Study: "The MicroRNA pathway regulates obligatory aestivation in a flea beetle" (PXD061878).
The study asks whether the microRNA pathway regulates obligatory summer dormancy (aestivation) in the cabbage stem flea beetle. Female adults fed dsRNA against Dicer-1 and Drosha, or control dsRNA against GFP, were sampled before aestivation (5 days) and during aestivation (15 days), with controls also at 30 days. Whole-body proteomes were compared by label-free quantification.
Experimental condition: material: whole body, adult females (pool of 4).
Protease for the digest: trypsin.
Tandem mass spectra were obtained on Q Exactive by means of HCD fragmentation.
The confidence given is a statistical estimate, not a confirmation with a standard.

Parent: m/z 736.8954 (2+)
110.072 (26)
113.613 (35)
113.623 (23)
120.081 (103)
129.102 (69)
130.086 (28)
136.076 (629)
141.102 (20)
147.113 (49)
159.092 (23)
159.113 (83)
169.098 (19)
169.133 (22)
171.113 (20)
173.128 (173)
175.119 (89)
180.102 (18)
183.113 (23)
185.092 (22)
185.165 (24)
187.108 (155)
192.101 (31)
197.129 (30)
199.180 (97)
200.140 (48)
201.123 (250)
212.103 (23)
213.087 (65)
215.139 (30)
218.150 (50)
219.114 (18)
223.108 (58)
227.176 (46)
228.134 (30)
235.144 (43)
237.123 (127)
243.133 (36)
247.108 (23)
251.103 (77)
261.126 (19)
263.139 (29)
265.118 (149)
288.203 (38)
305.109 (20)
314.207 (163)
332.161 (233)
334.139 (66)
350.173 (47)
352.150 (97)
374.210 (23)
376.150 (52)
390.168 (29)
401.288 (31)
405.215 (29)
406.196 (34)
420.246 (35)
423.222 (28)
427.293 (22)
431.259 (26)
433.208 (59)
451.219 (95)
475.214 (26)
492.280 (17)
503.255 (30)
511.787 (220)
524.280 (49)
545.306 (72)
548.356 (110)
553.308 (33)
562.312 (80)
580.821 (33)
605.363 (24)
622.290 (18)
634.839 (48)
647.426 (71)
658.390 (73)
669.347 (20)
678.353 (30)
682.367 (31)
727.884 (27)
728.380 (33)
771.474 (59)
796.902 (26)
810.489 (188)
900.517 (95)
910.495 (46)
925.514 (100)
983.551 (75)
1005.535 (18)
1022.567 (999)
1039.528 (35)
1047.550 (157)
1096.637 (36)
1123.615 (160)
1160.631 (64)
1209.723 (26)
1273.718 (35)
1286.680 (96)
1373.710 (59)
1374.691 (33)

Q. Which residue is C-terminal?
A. The residue is arginine (R).

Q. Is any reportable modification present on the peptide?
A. No reportable modification.

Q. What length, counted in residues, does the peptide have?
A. The peptide is 12 residues long.

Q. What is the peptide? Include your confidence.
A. {"VSYTPDYVFLLR": "99%"}

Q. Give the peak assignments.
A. 1022.567 (y8) | 136.076 (immonium Y) | 332.161 (b3-H2O) | 511.787 (y8²⁺) | 810.489 (y6) | 1123.615 (y9) | 187.108 (b2) | 265.118 (internal YT) | 237.123 (internal YT-CO) | 548.356 (y4) | 120.081 (immonium F) | 925.514 (y7) | 352.150 (internal SYT) | 199.180 (internal LL-CO) | 1286.680 (y10) | 451.219 (b4) | 175.119 (y1) | 159.113 (a2) | 562.312 (y9²⁺) | 251.103 (internal SY) | 647.426 (y5) | 334.139 (internal SYT-H2O) | 213.087 (internal PD) | 433.208 (b4-H2O) | 1373.710 (y11) | 223.108 (internal SY-CO) | 376.150 (internal PDY) | 634.839 (y10-H2O²⁺) | 350.173 (b3) | 227.176 (internal LL) | 235.144 (internal YV-CO) | 288.203 (y2) | 728.380 (p-NH3²⁺) | 553.308 (y9-H2O²⁺) | 401.288 (y3) | 678.353 (y11-H2O²⁺) | 263.139 (internal YV) | 423.222 (a4) | 727.884 (p-H2O²⁺) | 247.108 (internal YT-H2O) | 185.092 (internal PD-CO) | 169.098 (b2-H2O) | 622.290 (internal PDYVF) | 1005.535 (y8-NH3)